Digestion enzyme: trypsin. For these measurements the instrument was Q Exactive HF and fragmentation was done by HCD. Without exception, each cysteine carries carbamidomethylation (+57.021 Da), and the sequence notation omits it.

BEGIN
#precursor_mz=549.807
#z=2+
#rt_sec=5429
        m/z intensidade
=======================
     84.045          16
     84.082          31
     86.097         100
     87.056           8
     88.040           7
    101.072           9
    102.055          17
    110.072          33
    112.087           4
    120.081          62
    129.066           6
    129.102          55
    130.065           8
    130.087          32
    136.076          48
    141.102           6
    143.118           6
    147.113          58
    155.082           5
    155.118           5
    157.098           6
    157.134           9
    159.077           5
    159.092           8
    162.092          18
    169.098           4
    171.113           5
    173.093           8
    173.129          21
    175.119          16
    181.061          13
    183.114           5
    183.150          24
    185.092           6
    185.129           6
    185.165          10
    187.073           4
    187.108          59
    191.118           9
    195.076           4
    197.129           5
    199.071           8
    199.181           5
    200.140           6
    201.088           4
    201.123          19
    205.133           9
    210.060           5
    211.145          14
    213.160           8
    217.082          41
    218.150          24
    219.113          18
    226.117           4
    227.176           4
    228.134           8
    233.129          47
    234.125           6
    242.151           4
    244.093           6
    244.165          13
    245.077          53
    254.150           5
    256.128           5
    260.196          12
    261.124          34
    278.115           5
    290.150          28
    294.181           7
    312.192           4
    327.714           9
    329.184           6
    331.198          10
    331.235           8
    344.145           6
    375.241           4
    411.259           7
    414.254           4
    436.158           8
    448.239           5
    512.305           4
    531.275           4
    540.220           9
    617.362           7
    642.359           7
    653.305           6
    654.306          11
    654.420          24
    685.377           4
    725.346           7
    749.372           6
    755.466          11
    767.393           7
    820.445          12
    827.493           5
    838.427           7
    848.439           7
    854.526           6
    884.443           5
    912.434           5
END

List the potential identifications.
- DEVTPLLSPK - 0.99

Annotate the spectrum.
84.045 = E-H2O immonium, 84.082 = K-NH3 immonium, 86.097 = L/I immonium, 88.040 = a1, 102.055 = E immonium, 129.102 = y1-H2O, 130.087 = y1-NH3, 147.113 = y1, 217.082 = a2, 244.165 = y2, 245.077 = b2, 294.181 = TPL-H2O internal, 312.192 = TPL internal, 327.714 = y6 2+, 331.198 = y3, 344.145 = b3, 411.259 = VTPL internal, 654.420 = y6, 755.466 = y7

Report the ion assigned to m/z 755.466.
m/z 755.466 is identified as y7, representing the last 7 residues (TPLLSPK), charge 1+.

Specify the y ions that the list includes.
y1, y2, y3, y6 and y7.

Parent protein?
Putative calcium-binding mitochondrial carrier F55A11.4 (F55A11.4, Q20799, Caenorhabditis elegans), residues 36 to 45 (shared; other genes: 1).

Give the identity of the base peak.
The signal at m/z 86.097 corresponds to L/I immonium, namely the immonium ion of leucine or isoleucine.